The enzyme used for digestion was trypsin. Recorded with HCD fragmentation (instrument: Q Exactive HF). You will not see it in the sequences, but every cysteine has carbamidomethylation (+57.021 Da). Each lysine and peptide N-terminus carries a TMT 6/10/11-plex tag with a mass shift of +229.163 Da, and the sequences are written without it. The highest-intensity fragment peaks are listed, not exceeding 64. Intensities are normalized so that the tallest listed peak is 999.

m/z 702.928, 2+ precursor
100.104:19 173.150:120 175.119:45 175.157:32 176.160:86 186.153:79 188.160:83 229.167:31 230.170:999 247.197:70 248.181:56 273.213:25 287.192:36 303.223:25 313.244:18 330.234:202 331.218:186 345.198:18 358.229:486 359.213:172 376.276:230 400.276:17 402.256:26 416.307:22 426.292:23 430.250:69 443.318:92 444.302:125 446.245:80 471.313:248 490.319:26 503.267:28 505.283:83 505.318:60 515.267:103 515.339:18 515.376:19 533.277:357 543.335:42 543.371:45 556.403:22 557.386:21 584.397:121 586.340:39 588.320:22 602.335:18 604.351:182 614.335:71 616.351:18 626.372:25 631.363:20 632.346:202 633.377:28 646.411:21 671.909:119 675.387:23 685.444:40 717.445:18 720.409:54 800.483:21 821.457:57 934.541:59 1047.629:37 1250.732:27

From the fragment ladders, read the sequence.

The neutral mass is 1403.841 Da for the 2+ precursor at m/z 702.928.

y ladder (C-terminus first), start = water + proton (19.018):
y1 376.276: +357.258 = K(+229.16)
y2 505.318: +129.042 = E
y3 633.377: +128.059 = Q
y4 720.409: +87.032 = S
y5 821.457: +101.048 = T
y6 934.541: +113.084 = L/I
y7 1047.629: +113.088 = L/I
Between the last y ion and the whole peptide (MH+): 357.22 = Q with the terminal +229.16

Reading from the N-terminal end, the b series starts at a proton (1.007):
b1 358.229: +357.222 = Q with the terminal +229.16
b2 471.313: +113.084 = L/I
b3 584.397: +113.084 = L/I
b4 685.444: +101.047 = T

matched_peptide = QILTSQEK; calculated_mass = 1403.839 Da. Note that the steps do not separate L from I.

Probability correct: 0.99
Matched peaks:
m/z 230.170: cleaved tag
m/z 330.234: a1
m/z 358.229: b1
m/z 376.276: y1
m/z 443.318: a2
m/z 471.313: b2
m/z 505.318: y2
m/z 556.403: a3
m/z 584.397: b3
m/z 616.351: y3-NH3
m/z 633.377: y3
m/z 685.444: b4
m/z 720.409: y4
m/z 821.457: y5
m/z 934.541: y6
m/z 1047.629: y7